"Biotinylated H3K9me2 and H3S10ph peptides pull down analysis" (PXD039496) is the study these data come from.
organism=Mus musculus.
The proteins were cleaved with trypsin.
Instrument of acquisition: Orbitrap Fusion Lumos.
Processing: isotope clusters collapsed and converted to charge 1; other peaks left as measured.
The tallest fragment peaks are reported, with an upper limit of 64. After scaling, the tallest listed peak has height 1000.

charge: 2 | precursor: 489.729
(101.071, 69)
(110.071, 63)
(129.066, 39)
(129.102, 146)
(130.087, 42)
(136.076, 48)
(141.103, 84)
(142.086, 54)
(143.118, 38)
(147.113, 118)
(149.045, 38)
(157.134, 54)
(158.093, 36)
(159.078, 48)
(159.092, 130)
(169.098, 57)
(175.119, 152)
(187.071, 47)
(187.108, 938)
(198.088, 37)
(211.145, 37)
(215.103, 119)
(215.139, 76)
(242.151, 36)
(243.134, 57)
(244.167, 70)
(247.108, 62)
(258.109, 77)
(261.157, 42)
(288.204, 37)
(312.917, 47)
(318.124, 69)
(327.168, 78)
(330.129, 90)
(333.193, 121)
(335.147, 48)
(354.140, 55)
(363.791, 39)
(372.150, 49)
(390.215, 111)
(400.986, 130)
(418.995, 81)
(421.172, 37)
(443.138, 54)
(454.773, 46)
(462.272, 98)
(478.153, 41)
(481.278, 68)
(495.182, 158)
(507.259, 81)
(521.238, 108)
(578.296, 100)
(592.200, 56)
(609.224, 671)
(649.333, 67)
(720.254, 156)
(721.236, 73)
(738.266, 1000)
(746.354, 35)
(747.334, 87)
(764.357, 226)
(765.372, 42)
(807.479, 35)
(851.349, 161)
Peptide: DVDAAYT[-18.0106]NK
Match confidence: 0.90
Runners-up: none found
Formula: C42H63N11O16 | Monoisotopic mass: 977.4454 Da | Share of listed intensity explained: 32% | Species: Mus musculus
Annotation:
(101.071, 69) ?
(110.071, 63) ?
(129.066, 39) ?
(129.102, 146) y1-18
(130.087, 42) y1-17
(136.076, 48) immonium Y
(141.103, 84) ?
(142.086, 54) ?
(143.118, 38) ?
(147.113, 118) y1
(149.045, 38) ?
(157.134, 54) ?
(158.093, 36) ?
(159.078, 48) ?
(159.092, 130) ?
(169.098, 57) ?
(175.119, 152) ?
(187.071, 47) ?
(187.108, 938) a2
(198.088, 37) ?
(211.145, 37) ?
(215.103, 119) b2
(215.139, 76) ?
(242.151, 36) ?
(243.134, 57) ?
(244.167, 70) ?
(247.108, 62) ?
(258.109, 77) int DAA
(261.157, 42) y2
(288.204, 37) ?
(312.917, 47) ?
(318.124, 69) ?
(327.168, 78) y3-17
(330.129, 90) b3
(333.193, 121) ?
(335.147, 48) ?
(354.140, 55) ?
(363.791, 39) ?
(372.150, 49) ?
(390.215, 111) ?
(400.986, 130) ?
(418.995, 81) ?
(421.172, 37) int DAAY
(443.138, 54) ?
(454.773, 46) ?
(462.272, 98) ?
(478.153, 41) ?
(481.278, 68) ?
(495.182, 158) ?
(507.259, 81) y4
(521.238, 108) ?
(578.296, 100) y5
(592.200, 56) ?
(609.224, 671) ?
(649.333, 67) y6
(720.254, 156) ?
(721.236, 73) ?
(738.266, 1000) ?
(746.354, 35) y7-18
(747.334, 87) y7-17
(764.357, 226) y7
(765.372, 42) ?
(807.479, 35) ?
(851.349, 161) ?